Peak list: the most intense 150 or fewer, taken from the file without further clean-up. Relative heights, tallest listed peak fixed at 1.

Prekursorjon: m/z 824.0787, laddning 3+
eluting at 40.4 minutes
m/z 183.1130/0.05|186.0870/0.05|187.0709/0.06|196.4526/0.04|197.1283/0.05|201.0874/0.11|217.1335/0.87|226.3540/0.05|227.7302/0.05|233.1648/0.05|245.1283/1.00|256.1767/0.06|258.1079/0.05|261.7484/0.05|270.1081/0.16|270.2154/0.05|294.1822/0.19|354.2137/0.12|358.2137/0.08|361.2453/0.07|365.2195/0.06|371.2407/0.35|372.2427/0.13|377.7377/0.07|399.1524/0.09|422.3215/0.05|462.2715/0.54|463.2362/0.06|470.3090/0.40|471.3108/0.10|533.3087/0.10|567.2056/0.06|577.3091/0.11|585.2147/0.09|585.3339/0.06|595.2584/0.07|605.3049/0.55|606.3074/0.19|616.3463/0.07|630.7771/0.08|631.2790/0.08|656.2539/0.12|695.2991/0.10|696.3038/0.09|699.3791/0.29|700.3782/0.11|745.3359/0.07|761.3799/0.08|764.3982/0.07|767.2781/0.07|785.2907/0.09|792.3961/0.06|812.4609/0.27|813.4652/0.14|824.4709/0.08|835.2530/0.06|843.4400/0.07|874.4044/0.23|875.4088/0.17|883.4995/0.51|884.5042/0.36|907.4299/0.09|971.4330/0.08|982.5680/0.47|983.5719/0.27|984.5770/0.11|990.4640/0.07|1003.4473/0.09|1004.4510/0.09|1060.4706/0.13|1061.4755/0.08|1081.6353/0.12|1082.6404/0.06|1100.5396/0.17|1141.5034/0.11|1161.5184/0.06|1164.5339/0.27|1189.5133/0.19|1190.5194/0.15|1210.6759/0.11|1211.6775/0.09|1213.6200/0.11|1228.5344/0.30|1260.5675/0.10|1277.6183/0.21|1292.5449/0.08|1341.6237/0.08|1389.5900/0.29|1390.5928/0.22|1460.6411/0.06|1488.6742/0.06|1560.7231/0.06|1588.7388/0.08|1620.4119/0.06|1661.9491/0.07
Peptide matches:
1. VRDYAPGDEGEAEVVALNDVPVR: firm, 99%
Molecular formula: C106H168N30O38; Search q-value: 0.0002; Source protein: CRISPR-associated protein, CT1976 family (CT1976, Q8KB22); Location: 195-217; Neutral mass: 2469.214 Da; Stretches of unproven order: V1-R2, D3-A5, P6-D8, P21-R23
Fragment ions: y3 = 371.24 | y4 = 470.31 | y5 = 585.33 | y6 = 699.38 | y7 = 812.46 | y8 = 883.50 | y9 = 982.57 | y10 = 1081.64 | y11 = 1210.68 | b2 = 256.18 | b5 = 605.30 | b8 = 874.40 | b9 = 1003.45 | b10 = 1060.47 | b11 = 1189.51 | b11++ = 595.26 | b12++ = 630.78 | b13 = 1389.59 | b13++ = 695.30 | y3-NH3 = 354.21 | a5 = 577.31 | a11 = 1161.52 | int(GEA) = 258.11 | int(PGD) = 270.11 | int(PGDE) = 399.15 | int(PGDEGE) = 585.21 | y3 13C = 372.24 | y4 13C = 471.31 | b5 13C = 606.31 | b12++ 13C = 631.28 | y6 13C = 700.38 | y7 13C = 813.47 | b8 13C = 875.41 | y8 13C = 884.50 | y9 13C = 983.57 | y9 13C2 = 984.58 | b9 13C = 1004.45 | b10 13C = 1061.48 | y10 13C = 1082.64 | b11 13C = 1190.52 | y11 13C = 1211.68 | b13 13C = 1390.59

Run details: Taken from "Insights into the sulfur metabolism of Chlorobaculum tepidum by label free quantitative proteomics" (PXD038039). The sample originates from Chlorobaculum tepidum TLS. Recorded for this sample: material: extracellular sulfur globules; time: 20 hours post incubation. Proteins were digested with trypsin. Peptides were fragmented with HCD.